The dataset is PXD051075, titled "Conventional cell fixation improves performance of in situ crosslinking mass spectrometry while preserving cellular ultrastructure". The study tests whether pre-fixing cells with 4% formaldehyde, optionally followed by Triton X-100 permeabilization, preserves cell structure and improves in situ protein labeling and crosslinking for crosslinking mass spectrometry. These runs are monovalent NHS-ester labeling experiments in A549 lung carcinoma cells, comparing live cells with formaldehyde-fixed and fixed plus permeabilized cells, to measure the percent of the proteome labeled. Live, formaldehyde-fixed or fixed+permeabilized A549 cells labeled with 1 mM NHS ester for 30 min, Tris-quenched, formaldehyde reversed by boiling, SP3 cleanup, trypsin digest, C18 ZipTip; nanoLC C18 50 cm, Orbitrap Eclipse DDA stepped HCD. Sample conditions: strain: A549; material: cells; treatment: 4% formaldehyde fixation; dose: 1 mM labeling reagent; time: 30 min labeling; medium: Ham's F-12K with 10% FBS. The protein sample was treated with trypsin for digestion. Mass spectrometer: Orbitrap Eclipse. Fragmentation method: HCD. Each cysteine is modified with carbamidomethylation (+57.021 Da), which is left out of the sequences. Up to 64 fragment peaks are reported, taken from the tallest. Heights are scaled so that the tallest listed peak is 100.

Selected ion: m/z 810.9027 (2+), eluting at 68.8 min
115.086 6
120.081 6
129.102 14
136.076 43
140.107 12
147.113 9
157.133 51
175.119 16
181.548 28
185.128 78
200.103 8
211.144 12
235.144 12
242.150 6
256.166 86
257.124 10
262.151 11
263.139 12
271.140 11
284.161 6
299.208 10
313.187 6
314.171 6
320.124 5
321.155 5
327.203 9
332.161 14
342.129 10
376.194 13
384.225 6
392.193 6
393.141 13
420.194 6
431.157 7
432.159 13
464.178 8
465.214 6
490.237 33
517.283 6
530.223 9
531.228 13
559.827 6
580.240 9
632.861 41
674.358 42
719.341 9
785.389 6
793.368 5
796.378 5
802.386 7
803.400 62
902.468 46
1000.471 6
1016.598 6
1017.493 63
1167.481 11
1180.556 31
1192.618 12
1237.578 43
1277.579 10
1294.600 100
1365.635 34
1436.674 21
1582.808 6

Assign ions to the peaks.
y1: 175.119
y2: 262.151
y3: 376.194
y4: 490.237
y5: 674.358
y6: 803.400
y7: 902.468
y8: 1017.493
y9: 1180.556
y10: 1237.578
y11: 1294.600
y12: 1365.635
y13: 1436.674
b2: 185.128
b3: 256.166
b4: 327.203
b5: 384.225
b8: 719.341
y6-H2O: 785.389
y8-NH3: 1000.471
y11-NH3: 1277.579
a2: 157.133
a4: 299.208
parent-NH3++: 802.386
internal AAG: 200.103
internal AAGG: 257.124
internal LAAG: 313.187
internal EK(+56.03): 314.171
internal GGYD: 393.141
imm(Y): 136.076

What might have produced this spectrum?
ALAAGGYDVEK(+56.03)NNSR, 0.90

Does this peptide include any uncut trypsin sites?
Zero missed sites.

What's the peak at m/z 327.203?
The peak at m/z 327.203 is the ion b4, which here means the first 4 residues (ALAA), charge 1+.

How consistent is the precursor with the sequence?
Error in ppm: +0.3 (calculated m/z 810.9025).

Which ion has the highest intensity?
The peak at m/z 1294.600 is y11: the last 11 residues (GGYDVEKNNSR), charge 1+.